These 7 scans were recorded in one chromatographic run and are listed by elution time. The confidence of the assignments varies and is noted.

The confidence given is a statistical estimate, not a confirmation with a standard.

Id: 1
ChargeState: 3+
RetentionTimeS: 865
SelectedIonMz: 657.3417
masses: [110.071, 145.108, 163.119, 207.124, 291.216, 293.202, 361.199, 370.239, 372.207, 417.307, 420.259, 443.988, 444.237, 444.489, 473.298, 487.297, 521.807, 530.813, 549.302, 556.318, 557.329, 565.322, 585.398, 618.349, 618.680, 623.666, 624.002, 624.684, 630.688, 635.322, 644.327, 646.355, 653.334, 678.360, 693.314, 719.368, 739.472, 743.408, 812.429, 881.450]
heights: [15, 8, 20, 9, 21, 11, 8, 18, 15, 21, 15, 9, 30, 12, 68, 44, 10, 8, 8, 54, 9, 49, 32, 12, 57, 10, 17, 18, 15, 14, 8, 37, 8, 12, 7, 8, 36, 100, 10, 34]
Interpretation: [iTRAQ4plex]-K[iTRAQ4plex]PAPGPHSS[Phospho]PPEEK[iTRAQ4plex]
Reliability: 0.95
Marked peaks: y1 291.216; y2 420.259; y3 549.302; y4 646.355; y5 743.408; y5++ 372.207; y11++ 693.314; b1 417.307; b3 585.398; b3++ 293.202; b5 739.472; b5++ 370.239; b7++ 487.297; b8++ 530.813; y6-H3PO4 812.429; y11-H3PO4++ 644.327; b8-H2O++ 521.807; b9-H3PO4++ 565.322; parent-H3PO4+++ 624.684; immonium H 110.071; tag ion 145.108

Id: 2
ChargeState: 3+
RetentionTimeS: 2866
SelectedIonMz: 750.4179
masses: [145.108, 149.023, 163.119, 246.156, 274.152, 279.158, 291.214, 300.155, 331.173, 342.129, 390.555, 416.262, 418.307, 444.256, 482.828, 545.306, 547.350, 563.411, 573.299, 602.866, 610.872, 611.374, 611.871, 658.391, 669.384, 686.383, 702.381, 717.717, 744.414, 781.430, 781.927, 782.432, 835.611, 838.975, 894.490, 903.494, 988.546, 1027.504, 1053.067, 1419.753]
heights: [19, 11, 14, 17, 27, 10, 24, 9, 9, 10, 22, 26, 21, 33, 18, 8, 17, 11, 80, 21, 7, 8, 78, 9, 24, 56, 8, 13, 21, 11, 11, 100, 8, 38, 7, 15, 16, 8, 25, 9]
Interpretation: [iTRAQ4plex]-EGLELPEDEEEK[iTRAQ4plex]K[iTRAQ4plex]K[iTRAQ4plex]
Reliability: 0.99
Marked peaks: y1 291.214; y2 563.411; y3 835.611; y3++ 418.307; y4++ 482.828; y5++ 547.350; y6++ 611.871; y7++ 669.384; y9++ 782.432; y10++ 838.975; y11++ 903.494; y13++ 988.546; b1 274.152; b2 331.173; b3 444.256; b4 573.299; b5 686.383; b8 1027.504; y6-H2O++ 602.866; a1 246.156; a3 416.262; a4 545.306; a5 658.391; parent-H2O+++ 744.414; int. GLE 300.155; int. PED 342.129; tag ion 145.108

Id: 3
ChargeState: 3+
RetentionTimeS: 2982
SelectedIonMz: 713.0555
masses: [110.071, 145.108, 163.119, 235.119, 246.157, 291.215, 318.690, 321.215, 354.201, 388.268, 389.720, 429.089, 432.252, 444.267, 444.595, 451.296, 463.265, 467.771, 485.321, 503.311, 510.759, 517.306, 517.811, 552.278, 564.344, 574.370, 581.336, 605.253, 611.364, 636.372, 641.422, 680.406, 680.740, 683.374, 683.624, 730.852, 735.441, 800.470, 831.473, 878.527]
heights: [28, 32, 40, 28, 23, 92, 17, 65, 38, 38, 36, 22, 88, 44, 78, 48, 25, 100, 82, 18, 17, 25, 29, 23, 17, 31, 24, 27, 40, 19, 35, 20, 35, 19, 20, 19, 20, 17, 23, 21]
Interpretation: [iTRAQ4plex]-RTPHVQAVQGPLGS[Phospho]PPK[iTRAQ4plex]
Reliability: 0.98
Marked peaks: y1 291.215; y2 388.268; y3 485.321; b4 636.372; b4++ 318.690; b5 735.441; b6++ 432.252; b7++ 467.771; b8++ 517.306; b9++ 581.336; y5-H3PO4 611.364; y8-H3PO4 878.527; int. PH 235.119; immonium H 110.071; tag ion 145.108; b8++ isotope 517.811

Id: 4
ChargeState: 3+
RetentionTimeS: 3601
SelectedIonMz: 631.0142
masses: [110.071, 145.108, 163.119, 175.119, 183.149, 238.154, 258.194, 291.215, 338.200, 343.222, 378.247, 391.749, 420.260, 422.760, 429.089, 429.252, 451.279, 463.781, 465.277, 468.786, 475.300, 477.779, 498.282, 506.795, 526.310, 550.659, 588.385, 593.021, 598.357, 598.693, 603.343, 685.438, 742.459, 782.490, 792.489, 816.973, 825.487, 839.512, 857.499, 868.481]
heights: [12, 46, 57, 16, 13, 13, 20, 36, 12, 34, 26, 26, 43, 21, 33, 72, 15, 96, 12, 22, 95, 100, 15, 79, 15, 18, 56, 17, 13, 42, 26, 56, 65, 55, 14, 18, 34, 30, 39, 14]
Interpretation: [iTRAQ4plex]-EK[iTRAQ4plex]ELS[Phospho]PPPGLPSK[iTRAQ4plex]
Reliability: 0.95
Marked peaks: y1 291.215; y2 378.247; y3 475.300; y3++ 238.154; y4 588.385; y6 742.459; y7 839.512; y7++ 420.260; y8++ 468.786; b3++ 338.200; b5-H3PO4 857.499; b5-H3PO4++ 429.252; b6-H3PO4++ 477.779; b7-H3PO4++ 526.310; b9-H3PO4++ 603.343; parent-H3PO4+++ 598.357; tag ion 145.108

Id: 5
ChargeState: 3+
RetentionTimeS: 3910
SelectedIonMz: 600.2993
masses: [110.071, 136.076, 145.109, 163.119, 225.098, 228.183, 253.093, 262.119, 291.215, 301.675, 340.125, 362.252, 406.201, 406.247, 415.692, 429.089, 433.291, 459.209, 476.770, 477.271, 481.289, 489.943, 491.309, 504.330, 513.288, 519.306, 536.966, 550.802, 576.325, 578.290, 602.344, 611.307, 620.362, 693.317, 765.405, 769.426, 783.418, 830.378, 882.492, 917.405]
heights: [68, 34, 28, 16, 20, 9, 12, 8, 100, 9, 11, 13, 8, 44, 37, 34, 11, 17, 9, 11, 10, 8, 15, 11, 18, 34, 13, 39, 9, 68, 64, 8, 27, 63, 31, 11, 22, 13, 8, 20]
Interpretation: [iTRAQ4plex]-FNLTYVSHDGDDK[iTRAQ4plex]
Reliability: 0.98
Marked peaks: y1 291.215; y2 406.247; y4 578.290; y5 693.317; y6 830.378; y6++ 415.692; y7 917.405; y7++ 459.209; b3 519.306; b4 620.362; b5 783.418; b6 882.492; b9++ 611.307; b4-H2O 602.344; b5-H2O 765.405; a3 491.309; int. SH 225.098; int. HD 253.093; int. SHD 340.125; int. LTYV 477.271; immonium H 110.071; immonium Y 136.076; tag ion 145.109

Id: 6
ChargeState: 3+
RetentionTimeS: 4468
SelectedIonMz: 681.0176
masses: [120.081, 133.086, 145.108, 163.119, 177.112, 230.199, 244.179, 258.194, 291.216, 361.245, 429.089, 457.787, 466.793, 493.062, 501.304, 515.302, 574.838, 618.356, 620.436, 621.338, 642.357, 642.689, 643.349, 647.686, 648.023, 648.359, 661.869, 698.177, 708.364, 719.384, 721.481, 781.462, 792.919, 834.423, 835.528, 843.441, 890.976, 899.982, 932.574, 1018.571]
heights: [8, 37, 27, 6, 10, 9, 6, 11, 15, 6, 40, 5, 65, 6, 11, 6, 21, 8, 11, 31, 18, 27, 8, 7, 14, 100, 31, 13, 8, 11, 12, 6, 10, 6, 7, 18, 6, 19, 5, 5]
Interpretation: [iTRAQ4plex]-LTFDSSFS[Phospho]PNTGK[iTRAQ4plex]K[iTRAQ4plex]
Reliability: 0.95
Marked peaks: y1 291.216; y3 620.436; y4 721.481; y4++ 361.245; y5 835.528; y6 932.574; y6++ 466.793; b1 258.194; b4 621.338; b5 708.364; y6-H2O++ 457.787; y7-H3PO4++ 501.304; y8-H3PO4++ 574.838; y9-H3PO4++ 618.356; y10-H3PO4++ 661.869; y11-H3PO4++ 719.384; y12-H3PO4++ 792.919; y13-H3PO4++ 843.441; a1 230.199; parent-H3PO4+++ 648.359; immonium F 120.081; tag ion 145.108

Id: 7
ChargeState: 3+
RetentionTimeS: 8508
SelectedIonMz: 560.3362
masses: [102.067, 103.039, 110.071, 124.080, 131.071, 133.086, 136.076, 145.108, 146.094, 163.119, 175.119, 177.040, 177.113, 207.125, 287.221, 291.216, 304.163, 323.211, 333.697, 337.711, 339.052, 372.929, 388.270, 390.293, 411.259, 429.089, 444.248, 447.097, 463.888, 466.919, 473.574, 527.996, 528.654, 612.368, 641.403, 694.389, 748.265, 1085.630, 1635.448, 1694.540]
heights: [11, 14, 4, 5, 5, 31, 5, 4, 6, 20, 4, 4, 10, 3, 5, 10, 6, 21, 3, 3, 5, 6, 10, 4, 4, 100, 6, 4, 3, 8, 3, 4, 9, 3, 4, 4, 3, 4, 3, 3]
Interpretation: no peptide assigned

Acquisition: The sample is from Homo sapiens. Conditions of this sample: strain: HCT116; material: cells; extract: IMAC phosphopeptide enrichment; itraq mix: metastatic clone (116, 117) and non-metastatic parent clone (114, 115). The proteins underwent trypsin digestion. Spectrometer: LTQ Orbitrap Velos.